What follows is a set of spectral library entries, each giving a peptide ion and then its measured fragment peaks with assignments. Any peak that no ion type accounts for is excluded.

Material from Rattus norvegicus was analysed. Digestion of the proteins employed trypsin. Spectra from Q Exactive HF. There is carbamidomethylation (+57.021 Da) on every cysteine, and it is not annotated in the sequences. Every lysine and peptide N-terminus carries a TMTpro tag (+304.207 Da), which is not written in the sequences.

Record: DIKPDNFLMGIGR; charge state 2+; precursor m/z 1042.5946
907.482,100 "y8"
1664.947,64 "y12"
1119.562,51 "y10"
965.628,26 "b3"
420.241,21 "b1"
1177.708,20 "b5"
305.215,13 "tag ion"
1551.871,12 "y11"
1739.964,12 "b10"
1551.896,11 "b8"
1438.820,10 "b7"
175.119,9 "y1"
1682.943,8 "b9"
646.373,7 "y6"
533.325,7 "b2"
402.246,7 "y4"
937.633,6 "a3"
533.287,6 "y5"
793.440,6 "y7"
927.026,5 "b11 2+"
232.140,5 "y2"
890.459,4 "y8-NH3"
Posterior probability: 99%

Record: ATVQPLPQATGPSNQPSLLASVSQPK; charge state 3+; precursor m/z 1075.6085
548.373,100 "y2"
914.563,88 "b6"
704.426,78 "b4"
763.463,32 "y4"
1430.855,22 "y11"
576.367,21 "b3"
949.564,19 "y6"
1020.601,17 "y7"
1210.711,15 "b9"
1794.966,13 "b15"
886.568,13 "a6"
1311.760,13 "b10"
1139.675,13 "b8"
676.432,10 "y3"
801.479,10 "b5"
477.299,10 "b2"
1133.685,9 "y8"
862.531,9 "y5"
376.251,8 "b1"
1368.781,8 "b11"
659.403,7 "y3-NH3"
226.119,7 "int QP"
451.320,6 "y1"
297.156,6 "int PQA"
427.193,5 "int PSNQ"
1776.950,5 "b15-H2O"
298.176,4 "int PSL"
658.422,3 "y3-H2O"
1350.770,3 "b11-H2O"
398.203,3 "int PQAT"
280.166,3 "int PSL-H2O"
305.214,3 "tag ion"
411.260,3 "int PSLL"
558.357,3 "b3-H2O"
482.297,3 "int PSLLA"
1293.747,3 "b10-H2O"
185.092,2 "int PS"
1666.908,2 "b14"
1857.040,2 "y15"
569.330,2 "int PSLLAS"
608.340,2 "int PLPQAT"
356.157,2 "int GPSN"
Posterior probability: 99%